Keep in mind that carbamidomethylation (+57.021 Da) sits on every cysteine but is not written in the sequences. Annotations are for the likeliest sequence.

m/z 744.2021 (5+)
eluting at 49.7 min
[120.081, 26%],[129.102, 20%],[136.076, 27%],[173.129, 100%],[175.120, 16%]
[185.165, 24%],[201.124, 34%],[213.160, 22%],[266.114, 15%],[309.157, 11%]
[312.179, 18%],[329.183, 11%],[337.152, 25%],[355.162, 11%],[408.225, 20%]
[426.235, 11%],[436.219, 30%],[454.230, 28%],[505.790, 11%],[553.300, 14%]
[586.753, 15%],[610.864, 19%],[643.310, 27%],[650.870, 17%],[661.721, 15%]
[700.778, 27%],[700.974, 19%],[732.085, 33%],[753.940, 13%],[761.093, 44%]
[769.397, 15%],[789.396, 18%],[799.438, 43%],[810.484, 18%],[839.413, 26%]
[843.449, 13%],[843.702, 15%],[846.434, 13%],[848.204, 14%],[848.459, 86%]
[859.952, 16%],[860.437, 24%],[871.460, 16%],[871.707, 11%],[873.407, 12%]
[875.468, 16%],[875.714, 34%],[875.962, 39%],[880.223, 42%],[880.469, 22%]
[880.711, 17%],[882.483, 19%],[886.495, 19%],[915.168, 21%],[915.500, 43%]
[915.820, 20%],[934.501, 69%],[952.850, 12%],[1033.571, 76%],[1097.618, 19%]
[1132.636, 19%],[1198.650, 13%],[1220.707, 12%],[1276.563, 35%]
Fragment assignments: y1 (175.12), y2 (312.18), y6 (769.40), y7 (882.48), y8(2+) (505.79), y10 (1220.71), y10(2+) (610.86), y13(2+) (753.94), y14(2+) (810.48), y19(2+) (1097.62), y19(3+) (732.09), y20(3+) (761.09), y21(2+) (1198.65), y21(3+) (799.44), y22(3+) (848.46), y24(3+) (915.17), b2 (201.12), b3 (329.18), b7 (846.43), y20-NH3(2+) (1132.64), a2 (173.13), imm(F) (120.08), y24(3+) isotope (915.50)
Candidate sequences: {"SLQEM[Oxidation]KLQSLFDSPDFSKITGKPIKLTQVEHR": "secure, 99%"}
Molecular formula: C165H270N44O51S
Precursor error: +3.6 ppm
Share of listed intensity explained: 40%
From protein: Pigment epithelium-derived factor (SERPINF1, P36955)
Residues: 328-359
Neutral mass: 3715.974 Da
Order not shown by the fragments: S1-L2, E4-L7, S9-L10, P14-K18, T20-K22, P23-I24, T27-E30

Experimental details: The sample was prepared from Homo sapiens. Protease used: trypsin. Ion dissociation was performed by HCD.